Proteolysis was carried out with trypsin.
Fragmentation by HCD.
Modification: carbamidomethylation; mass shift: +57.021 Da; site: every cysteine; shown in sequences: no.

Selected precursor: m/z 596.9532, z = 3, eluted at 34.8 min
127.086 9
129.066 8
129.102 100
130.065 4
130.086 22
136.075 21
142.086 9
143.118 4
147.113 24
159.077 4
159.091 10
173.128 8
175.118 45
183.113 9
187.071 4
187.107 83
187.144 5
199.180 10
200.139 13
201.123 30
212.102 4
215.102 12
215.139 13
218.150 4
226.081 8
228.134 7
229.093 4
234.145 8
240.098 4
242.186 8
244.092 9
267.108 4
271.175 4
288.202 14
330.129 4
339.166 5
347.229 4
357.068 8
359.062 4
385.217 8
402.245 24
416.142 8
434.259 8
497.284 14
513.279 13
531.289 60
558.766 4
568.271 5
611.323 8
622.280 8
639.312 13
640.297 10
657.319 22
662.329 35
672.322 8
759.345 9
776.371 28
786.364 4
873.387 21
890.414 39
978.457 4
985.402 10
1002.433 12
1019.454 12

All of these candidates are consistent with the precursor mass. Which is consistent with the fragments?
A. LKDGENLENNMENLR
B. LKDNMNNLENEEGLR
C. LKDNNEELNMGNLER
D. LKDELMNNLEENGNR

A fits best. Matching the b and y ions to the spectrum gives 10 for A, 3 for B, 3 for C and 2 for D.

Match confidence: confident, 98%
Fragment assignments:
159.08	int. GE-CO
175.12	y1
187.07	int. GE
200.14	int. NL-CO
226.08	int. EN-H2O
228.13	int. NL
229.09	int. NN
242.19	b2
244.09	int. EN
271.18	y2-NH3
288.20	y2
385.22	y3-NH3
402.25	y3
416.14	int. DGEN
513.28	y4-H2O
531.29	y4
639.31	b6-H2O
640.30	b6-NH3
657.32	b6
662.33	y5
759.35	y6-NH3
776.37	y6
873.39	y7-NH3
890.41	y7
1002.43	y8-NH3
1019.45	y8